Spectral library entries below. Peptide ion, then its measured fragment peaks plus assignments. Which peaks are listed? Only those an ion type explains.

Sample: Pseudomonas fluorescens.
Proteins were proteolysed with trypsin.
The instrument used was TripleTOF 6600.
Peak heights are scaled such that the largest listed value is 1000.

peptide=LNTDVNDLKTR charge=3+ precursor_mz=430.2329
86.0971/165 immonium L/I
211.1064/15 b2-NH3
228.1351/39 b2
276.1707/10 y2
404.2606/26 y3
517.3429/29 y4
579.3033/18 y10-H2O++
579.7928/70 y10-NH3++
632.3746/32 y5
729.3896/13 y6-NH3
746.4174/207 y6
845.4836/11 y7
960.5032/47 y8
1061.5649/276 y9
1175.6050/139 y10
1288.6947/1000 prec
Est. probability: 99%

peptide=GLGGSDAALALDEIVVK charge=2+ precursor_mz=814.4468
86.0967/15 immonium L/I
345.2514/15 y3
458.3341/13 y4
540.2386/14 b7-H2O
558.2518/22 b7
587.3718/11 y5
611.2798/26 b8-H2O
629.2856/47 b8
702.4017/52 y6
724.3629/13 b9-H2O
742.3747/54 b9
886.5247/240 y8
999.6086/177 y9
1070.6458/175 y10
1141.6826/50 y11
1256.7081/52 y12
1343.7437/27 y13
1457.7860/33 y15
1481.7831/13 b16
1627.8892/1000 prec
Est. probability: 99%

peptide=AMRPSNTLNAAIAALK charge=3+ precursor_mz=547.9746
86.0966/72 immonium L/I
331.2365/15 y3
359.1853/13 b3
379.6872/58 b7++
402.2709/46 y4
427.2202/28 b8-H2O++
493.2518/30 b9++
515.3517/117 y5
543.2713/13 b5
586.3917/203 y6
657.3125/117 b6
657.4295/229 y7
730.3669/88 a7
740.3503/148 b7-H2O
754.4400/51 y8-NH3
758.3611/497 b7
771.4703/1000 y8
843.4478/40 a8
871.4446/222 b8
884.5651/33 y9
985.4897/14 b9
1056.5232/52 b10
1641.9139/861 prec
Est. probability: 99%